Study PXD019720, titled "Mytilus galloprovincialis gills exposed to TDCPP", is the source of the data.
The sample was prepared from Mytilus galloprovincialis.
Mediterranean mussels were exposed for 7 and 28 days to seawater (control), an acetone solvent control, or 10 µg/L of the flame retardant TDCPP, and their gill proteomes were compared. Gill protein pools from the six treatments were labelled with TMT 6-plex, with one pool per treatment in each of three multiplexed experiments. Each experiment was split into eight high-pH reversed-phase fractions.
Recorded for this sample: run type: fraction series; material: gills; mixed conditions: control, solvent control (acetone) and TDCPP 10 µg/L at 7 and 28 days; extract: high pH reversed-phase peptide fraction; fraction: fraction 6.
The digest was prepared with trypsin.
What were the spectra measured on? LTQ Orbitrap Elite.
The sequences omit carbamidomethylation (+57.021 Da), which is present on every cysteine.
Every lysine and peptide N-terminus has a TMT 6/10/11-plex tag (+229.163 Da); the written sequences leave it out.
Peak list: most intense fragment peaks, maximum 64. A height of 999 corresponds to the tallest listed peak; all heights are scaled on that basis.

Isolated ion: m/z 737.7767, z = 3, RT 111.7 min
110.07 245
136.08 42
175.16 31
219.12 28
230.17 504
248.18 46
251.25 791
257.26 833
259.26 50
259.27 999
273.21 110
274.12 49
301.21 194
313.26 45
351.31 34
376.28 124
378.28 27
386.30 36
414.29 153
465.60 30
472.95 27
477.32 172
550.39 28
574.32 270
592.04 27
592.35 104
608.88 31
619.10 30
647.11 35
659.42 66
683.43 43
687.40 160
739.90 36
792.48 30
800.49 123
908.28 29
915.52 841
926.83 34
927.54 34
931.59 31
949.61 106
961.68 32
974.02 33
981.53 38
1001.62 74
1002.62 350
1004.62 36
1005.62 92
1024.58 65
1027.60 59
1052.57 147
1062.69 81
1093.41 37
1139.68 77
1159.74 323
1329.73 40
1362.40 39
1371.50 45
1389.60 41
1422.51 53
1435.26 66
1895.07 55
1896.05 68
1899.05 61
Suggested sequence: AICILDHPIKDTK
Confidence: 99%
Modifications: only the fixed ones; From protein: Rab GDP dissociation inhibitor (MGAL_10B006587, A0A8B6BG90); Residues: 299-311; Species: Mytilus galloprovincialis; Neutral mass: 2210.308 Da
Fragment annotation:
ion	m/z
Imm-H	110.07
cleaved tag	230.17
a1	273.21
b1	301.21
y1	376.28
a2	386.30
b2	414.29
y2	477.32
b3	574.32
y3	592.35
a4	659.42
int PIKD	683.43
b4	687.40
b5	800.49
b6	915.52
y4-H2O	931.59
y4	949.61
a7	1024.58
b7	1052.57
y5	1062.69
y6	1159.74